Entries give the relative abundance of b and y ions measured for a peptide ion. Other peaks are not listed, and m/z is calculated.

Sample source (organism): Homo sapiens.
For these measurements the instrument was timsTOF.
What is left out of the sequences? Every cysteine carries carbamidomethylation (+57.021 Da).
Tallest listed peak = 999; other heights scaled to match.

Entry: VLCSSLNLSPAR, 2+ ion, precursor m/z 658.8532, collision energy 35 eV
343.209 733 y3+
373.190 246 b3+
430.241 999 y4+
460.222 519 b4+
543.325 606 y5+
547.254 306 b5+
657.368 846 y6+
660.339 613 b6+
770.452 626 y7+
774.381 80 b7+
857.484 313 y8+
944.516 959 y9+
1104.547 140 y10+

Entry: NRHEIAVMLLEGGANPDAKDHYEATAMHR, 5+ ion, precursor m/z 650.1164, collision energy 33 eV
325.672 485 b5++
361.191 999 b6++
408.210 507 b3+
410.725 671 b7++
443.218 500 y3+
476.245 507 b8++
514.255 342 y4+
532.787 200 b9++
537.253 792 b4+
558.256 557 y9++
589.329 585 b10++
615.303 407 y5+
650.337 342 b5+
653.850 920 b11++
679.817 685 y11++
686.340 507 y6+
715.336 792 y12++
721.374 771 b6+
772.849 785 y13++
815.383 557 y7+
820.442 492 b7+
821.376 614 y14++
878.397 599 y15++
942.426 64 y17++
951.483 657 b8+
970.937 300 y18++
978.446 442 y8+
1035.458 549 y19++
1064.567 128 b9+
1092.000 328 y20++
1115.505 314 y9+
1230.532 328 y10+

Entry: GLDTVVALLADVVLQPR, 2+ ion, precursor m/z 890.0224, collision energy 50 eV
286.140 584 b3+
387.187 677 b4+
400.230 237 y3+
486.256 330 b5+
513.314 660 y4+
585.324 737 b6+
612.383 999 y5+
656.361 474 b7+
711.451 254 y6+
826.478 398 y7+
897.515 491 y8+
1010.599 559 y9+
1068.594 821 b11+
1123.683 508 y10+
1194.720 406 y11+
1293.789 372 y12+

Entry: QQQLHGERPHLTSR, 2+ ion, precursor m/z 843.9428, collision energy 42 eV
613.342 630 y5+
710.394 690 y6+
821.390 999 b7+
866.495 606 y7+
1324.687 321 b11+

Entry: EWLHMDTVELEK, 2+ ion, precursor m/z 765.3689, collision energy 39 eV
276.155 730 y2+
316.129 836 b2+
389.239 999 y3+
566.272 461 b4+
697.313 932 b5+
718.398 605 y6+
833.425 624 y7+
913.387 509 b7+
964.466 432 y8+
1101.525 192 y9+
1141.498 96 b9+
1214.609 202 y10+
1254.582 461 b10+